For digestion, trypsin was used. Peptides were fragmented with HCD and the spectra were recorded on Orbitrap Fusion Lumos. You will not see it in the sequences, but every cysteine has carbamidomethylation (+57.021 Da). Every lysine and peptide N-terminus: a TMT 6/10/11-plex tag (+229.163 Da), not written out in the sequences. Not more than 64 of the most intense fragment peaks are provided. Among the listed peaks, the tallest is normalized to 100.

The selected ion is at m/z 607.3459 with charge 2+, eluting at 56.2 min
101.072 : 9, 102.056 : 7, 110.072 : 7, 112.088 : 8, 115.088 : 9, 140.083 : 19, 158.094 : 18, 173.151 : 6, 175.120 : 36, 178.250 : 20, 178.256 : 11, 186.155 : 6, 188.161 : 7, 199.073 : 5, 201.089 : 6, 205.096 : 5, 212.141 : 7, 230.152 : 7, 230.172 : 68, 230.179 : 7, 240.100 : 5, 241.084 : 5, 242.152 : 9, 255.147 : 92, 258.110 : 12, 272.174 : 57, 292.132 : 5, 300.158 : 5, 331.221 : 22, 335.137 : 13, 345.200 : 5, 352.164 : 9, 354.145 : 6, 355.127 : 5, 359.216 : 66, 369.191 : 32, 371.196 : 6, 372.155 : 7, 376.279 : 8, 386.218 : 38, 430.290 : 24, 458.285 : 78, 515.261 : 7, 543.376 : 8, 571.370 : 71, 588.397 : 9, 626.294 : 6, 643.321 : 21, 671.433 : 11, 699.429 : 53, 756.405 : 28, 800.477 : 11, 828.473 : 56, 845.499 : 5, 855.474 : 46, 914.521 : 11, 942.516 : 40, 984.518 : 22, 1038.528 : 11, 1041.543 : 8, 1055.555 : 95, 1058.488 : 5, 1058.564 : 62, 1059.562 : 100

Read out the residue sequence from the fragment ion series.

In neutral form, the 2+ precursor at m/z 607.3459 has a mass of 1212.677 Da.

y series | from C-terminus | start H2O + H+ (19.018):
y1 175.120: +156.102 = R
y2 272.174: +97.054 = P
y3 386.218: +114.044 = N
y4 515.261: +129.043 = E
y5 643.321: +128.060 = Q
y6 756.405: +113.084 = L/I
y7 855.474: +99.069 = V
How far from the last y ion to MH+? 358.21 = E with the terminal +229.16

Starting from a proton (1.007), the b series reads from the N-terminus:
b1 359.216: +358.209 = E with the terminal +229.16
b2 458.285: +99.069 = V
b3 571.370: +113.085 = L/I
b4 699.429: +128.059 = Q
b5 828.473: +129.044 = E
b6 942.516: +114.043 = N
Difference between MH+ less water and the last b ion: 253.16 = perhaps P + R (order unknown)

The match is EVIQENPR (calculated mass 1212.667 Da). These steps cannot tell L from I.

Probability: 0.99
Peak annotations:
101.07,Q immonium
102.06,E immonium
112.09,R-NH3 immonium
158.09,y1-NH3
175.12,y1
230.17,intact tag
240.10,int QE-H2O
242.15,int IQ
255.15,y2-NH3
258.11,int QE
272.17,y2
331.22,a1
354.15,int QEN-H2O
359.22,b1
369.19,y3-NH3
371.20,int IQE
372.16,int QEN
386.22,y3
430.29,a2
458.29,b2
515.26,y4
543.38,a3
571.37,b3
626.29,y5-NH3
643.32,y5
671.43,a4
699.43,b4
756.41,y6
800.48,a5
828.47,b5
855.47,y7
914.52,a6
942.52,b6